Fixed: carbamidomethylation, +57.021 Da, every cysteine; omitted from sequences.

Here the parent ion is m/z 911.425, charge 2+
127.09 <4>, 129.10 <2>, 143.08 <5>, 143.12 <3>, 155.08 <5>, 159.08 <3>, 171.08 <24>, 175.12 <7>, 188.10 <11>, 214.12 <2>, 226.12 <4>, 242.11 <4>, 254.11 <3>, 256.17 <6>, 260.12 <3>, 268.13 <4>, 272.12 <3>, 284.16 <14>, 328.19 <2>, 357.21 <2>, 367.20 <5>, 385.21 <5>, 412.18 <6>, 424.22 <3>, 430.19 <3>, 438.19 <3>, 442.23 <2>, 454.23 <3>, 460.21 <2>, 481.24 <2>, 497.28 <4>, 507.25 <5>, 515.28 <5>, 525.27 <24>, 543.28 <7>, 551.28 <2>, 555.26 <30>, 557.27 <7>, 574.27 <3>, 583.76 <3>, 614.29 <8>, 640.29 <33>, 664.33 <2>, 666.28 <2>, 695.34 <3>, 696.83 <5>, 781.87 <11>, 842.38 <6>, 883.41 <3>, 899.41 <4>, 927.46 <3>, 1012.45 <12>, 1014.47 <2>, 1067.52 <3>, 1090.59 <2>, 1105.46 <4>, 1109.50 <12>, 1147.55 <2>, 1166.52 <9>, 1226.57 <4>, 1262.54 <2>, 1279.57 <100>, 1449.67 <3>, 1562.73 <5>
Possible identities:
- TGTP[+15.9949]GLP[+15.9949]GPP[+15.9949]GPMGPP[+15.9949]GDR [75%]
- none of these [25%]
Observed mass: 1820.835 Da
Ions assigned: 127.09: GP-CO internal | 143.08: P[+15.9949]G-CO internal | 155.08: GP internal | 159.08: b2 | 171.08: P[+15.9949]G internal | 175.12: y1 | 242.11: b3-H2O | 254.11: GTP[+15.9949]-H2O internal | 260.12: b3 | 268.13: P[+15.9949]GP internal | 272.12: GTP[+15.9949] internal | 284.16: P[+15.9949]GL internal | 385.21: TP[+15.9949]GL internal | 412.18: b5-H2O | 430.19: b5 | 438.19: P[+15.9949]GPP[+15.9949]G internal | 454.23: P[+15.9949]GLP[+15.9949]G internal | 460.21: y4 | 515.28: a6 | 525.27: b6-H2O | 543.28: b6 | 551.28: P[+15.9949]GLP[+15.9949]GP internal | 555.26: y11(2+) | 557.27: y5 | 583.76: y12(2+) | 614.29: y6 | 640.29: y13(2+) | 696.83: y14(2+) | 781.87: y16(2+) | 842.38: y8 | 899.41: y9 | 1012.45: y10 | 1109.50: y11 | 1166.52: y12 | 1262.54: y13-NH3 | 1279.57: y13 | 1449.67: y15 | 1562.73: y16

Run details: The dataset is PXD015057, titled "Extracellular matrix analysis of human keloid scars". This one is from Homo sapiens. Sample conditions: material: dermis (de-epithelialized skin); extract: 4 M guanidine hydrochloride (integral ECM fraction). Peptides were produced with trypsin as the protease. Acquired on Q Exactive.